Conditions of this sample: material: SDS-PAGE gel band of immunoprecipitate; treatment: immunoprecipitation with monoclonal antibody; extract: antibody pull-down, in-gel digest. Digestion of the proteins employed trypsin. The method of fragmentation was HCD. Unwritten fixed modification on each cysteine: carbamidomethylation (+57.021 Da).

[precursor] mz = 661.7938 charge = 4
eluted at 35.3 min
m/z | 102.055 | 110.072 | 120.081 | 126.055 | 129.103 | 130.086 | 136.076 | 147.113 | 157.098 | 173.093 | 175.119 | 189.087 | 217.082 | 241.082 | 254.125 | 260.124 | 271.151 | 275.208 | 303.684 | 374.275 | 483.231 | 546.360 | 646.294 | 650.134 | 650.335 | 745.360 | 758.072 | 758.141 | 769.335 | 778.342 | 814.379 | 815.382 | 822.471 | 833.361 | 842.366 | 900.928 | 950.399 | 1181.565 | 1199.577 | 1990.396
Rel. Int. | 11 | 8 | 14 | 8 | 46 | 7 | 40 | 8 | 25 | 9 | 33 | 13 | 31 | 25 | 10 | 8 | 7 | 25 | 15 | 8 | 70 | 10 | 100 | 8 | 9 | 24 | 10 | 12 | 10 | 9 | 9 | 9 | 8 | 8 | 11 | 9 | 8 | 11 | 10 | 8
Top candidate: NRPDYVSEEEEDDEDFETAVKK (99%)
Chemical formula: C111H166N28O47
Monoisotopic mass: 2643.1460 Da
Precursor mass error: +0.0 ppm
Bonds covered: 11 of 21
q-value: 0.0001
Protein match: E3 SUMO-protein ligase RanBP2 (RANBP2, P49792)
Location: 2662-2683
Measured neutral mass: 2643.146 Da
Residues the ladder does not order: N1-R2, P3-D4, S7-E8, E9-D12, D13-D15, F16-E17, T18-A19
Ions assigned:
mz,ion
102.055,imm(E)
120.081,imm(F)
129.103,y1-H2O
130.086,y1-NH3
136.076,imm(Y)
147.113,y1
173.093,internal TA
189.087,internal SE-CO
217.082,internal SE
254.125,b2-NH3
271.151,b2
275.208,y2
374.275,y3
483.231,b4
546.360,y5
646.294,b5
745.360,b6
769.335,y13-NH3++
814.379,b7-H2O
815.382,b7-H2O isotope
822.471,y7
833.361,b21+++
842.366,y14++
950.399,y16++
1181.565,y10